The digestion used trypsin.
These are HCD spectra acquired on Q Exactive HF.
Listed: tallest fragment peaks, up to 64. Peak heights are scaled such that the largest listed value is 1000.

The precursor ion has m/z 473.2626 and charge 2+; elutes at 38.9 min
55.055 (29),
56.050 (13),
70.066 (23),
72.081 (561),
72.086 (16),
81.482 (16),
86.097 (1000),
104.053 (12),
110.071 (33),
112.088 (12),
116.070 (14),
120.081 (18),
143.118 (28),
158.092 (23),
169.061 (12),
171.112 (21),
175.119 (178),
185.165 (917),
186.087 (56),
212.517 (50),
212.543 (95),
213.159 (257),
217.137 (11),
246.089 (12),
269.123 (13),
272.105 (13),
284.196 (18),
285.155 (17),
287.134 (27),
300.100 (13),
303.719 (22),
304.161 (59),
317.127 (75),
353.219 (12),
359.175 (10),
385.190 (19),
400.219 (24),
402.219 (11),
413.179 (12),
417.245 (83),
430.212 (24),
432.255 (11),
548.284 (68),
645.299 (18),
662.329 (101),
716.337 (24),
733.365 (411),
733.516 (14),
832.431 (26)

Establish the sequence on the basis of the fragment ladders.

The neutral mass calculated from the precursor m/z 473.2626 and charge 2+ is 944.511 Da.

y-ion series, C-terminus onward, starting at 19.018 (water plus a proton):
y1 175.119: +156.101 = R
y2 304.161: +129.042 = E
y3 417.245: +113.084 = L/I
y4 548.284: +131.039 = M
y5 662.329: +114.045 = N
y6 733.365: +71.036 = A
y7 832.431: +99.066 = V
Step from the last y ion to MH+: 113.09 = L/I

b ladder from the N-terminus, baseline proton = 1.007:
b2 213.159: +212.152 = possibly L/I + V (order not shown)
b3 284.196: +71.037 = A

Match: LVANMIER, calculated mass 944.511 Da. The mass differences alone cannot distinguish L from I.

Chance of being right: 99%
Peak identities:
72.081: immonium V
86.097: immonium L/I
104.053: immonium M
112.088: immonium R-NH3
143.118: VA-CO internal
158.092: y1-NH3
171.112: VA internal
175.119: y1
185.165: a2
186.087: AN internal
213.159: b2
246.089: NM internal
284.196: b3
285.155: VAN internal
287.134: y2-NH3
304.161: y2
317.127: ANM internal
359.175: NMI internal
400.219: y3-NH3
417.245: y3
430.212: ANMI internal
548.284: y4
645.299: y5-NH3
662.329: y5
716.337: y6-NH3
733.365: y6
832.431: y7